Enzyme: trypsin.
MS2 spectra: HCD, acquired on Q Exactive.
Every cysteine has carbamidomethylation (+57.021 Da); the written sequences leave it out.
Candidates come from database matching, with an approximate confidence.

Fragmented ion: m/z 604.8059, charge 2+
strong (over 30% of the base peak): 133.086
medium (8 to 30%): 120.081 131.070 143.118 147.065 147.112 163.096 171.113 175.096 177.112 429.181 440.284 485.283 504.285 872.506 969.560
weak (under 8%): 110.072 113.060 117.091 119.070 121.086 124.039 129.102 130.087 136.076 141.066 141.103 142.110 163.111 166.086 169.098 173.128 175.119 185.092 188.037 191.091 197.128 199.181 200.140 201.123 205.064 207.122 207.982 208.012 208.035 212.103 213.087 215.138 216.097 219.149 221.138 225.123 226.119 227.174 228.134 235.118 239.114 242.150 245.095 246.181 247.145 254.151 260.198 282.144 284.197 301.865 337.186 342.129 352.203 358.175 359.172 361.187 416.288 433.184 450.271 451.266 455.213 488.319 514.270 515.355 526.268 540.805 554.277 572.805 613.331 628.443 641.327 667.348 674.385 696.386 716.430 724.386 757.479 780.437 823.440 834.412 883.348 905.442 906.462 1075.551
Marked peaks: y4+ (504.285), b4+ (429.181), y4-CH4SO+ (440.284), y1+ (147.112), y5+ (667.348), a2+ (197.128), y1-H2O+ (129.102), immonium Y (136.076), y1-NH3+ (130.087), y6+ (780.437), y2+ (260.198), b3+ (282.144), y6-CH4SO+ (716.430), precursor-CH4SO++ (572.805), b2+ (225.123), a3+ (254.151), b6-CH4SO+ (641.327)
Peptide call: (pyro)-QIGM(ox)IYPM(ox)LK (0.90)
Chemical formula: C55H89N11O15S2 | Mass error: -0.7 ppm | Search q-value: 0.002 | Neutral mass: 1207.597 Da | Residues the ladder does not order: Q1-I2, P7-M8